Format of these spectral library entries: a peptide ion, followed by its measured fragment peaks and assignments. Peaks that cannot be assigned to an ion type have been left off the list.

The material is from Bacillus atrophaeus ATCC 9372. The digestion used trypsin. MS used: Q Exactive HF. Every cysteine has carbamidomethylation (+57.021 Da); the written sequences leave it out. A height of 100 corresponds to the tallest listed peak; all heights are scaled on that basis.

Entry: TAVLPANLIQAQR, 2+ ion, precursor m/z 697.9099
141.102 2 int(PA-CO)
145.097 6 a2
169.097 3 int(PA)
173.092 38 b2
175.119 3 y1
185.164 3 int(VL-CO)
213.159 2 int(VL)
272.160 61 b3
283.140 4 int(PAN)
303.178 2 y2
357.247 3 a4
367.233 2 b4-H2O
374.214 3 y3
385.243 5 b4
396.224 4 int(LPAN)
497.278 2 y9-NH3^2
502.271 8 y4
505.790 16 y9^2
509.309 2 int(PANLI)
562.332 6 y10^2
615.357 9 y5
728.437 4 y6
842.483 8 y7
913.518 7 y8
993.541 2 y9-NH3
1010.571 100 y9
1123.656 9 y10
1222.722 2 y11
Confidence in the match: 99%

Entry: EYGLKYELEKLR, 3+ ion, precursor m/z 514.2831
136.075 100 Y immonium
143.118 26 int(GL-CO)
171.112 17 int(GL)
175.118 35 y1
200.139 16 y3-NH3^2
225.123 16 int(EL-H2O)
243.133 19 int(EL)
264.168 24 y4-H2O^2
265.118 58 a2
288.203 18 y2
329.714 15 y5^2
416.297 46 y3
416.913 12 y10^3
471.270 16 y11^3
508.279 63 prec-H2O^3
539.818 40 y8^2
545.337 57 y4
624.870 44 y10^2
658.426 30 y5
706.393 17 y11^2
787.464 13 y6
865.397 19 b7-H2O
950.526 46 y7
Confidence in the match: 99%

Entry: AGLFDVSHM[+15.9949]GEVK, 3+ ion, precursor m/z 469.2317
101.071 14 a2
104.053 13 M immonium
120.081 100 F immonium
129.066 13 b2
129.102 72 y1-H2O
130.086 29 y1-NH3
147.113 48 y1
187.108 14 int(VS)
235.109 11 int(FD-CO)
242.149 19 b3
246.180 41 y2
263.102 20 int(FD)
451.725 18 y8^2
477.239 14 y9-CH4SO^2
509.238 22 y9^2
515.283 11 y5-CH4SO
550.772 14 y10-CH4SO^2
551.276 15 y10-CH4SO^2 isotope
582.773 29 y10^2
739.370 22 y7-CH4SO
803.366 26 y7
838.436 11 y8-CH4SO
902.457 13 y8
953.465 11 y9-CH4SO
Confidence in the match: 99%

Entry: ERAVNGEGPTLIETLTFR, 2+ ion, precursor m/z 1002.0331
175.119 23 y1
269.125 6 b2-NH3
286.151 5 b2
637.362 22 y5
734.380 4 b14^2
756.365 25 b7
813.380 8 b8
937.517 31 y17^2
993.025 100 prec-H2O^2
1124.591 6 b11
1190.677 9 y10
1247.697 37 y11
1366.693 19 b13
1580.836 7 b15
Confidence in the match: 99%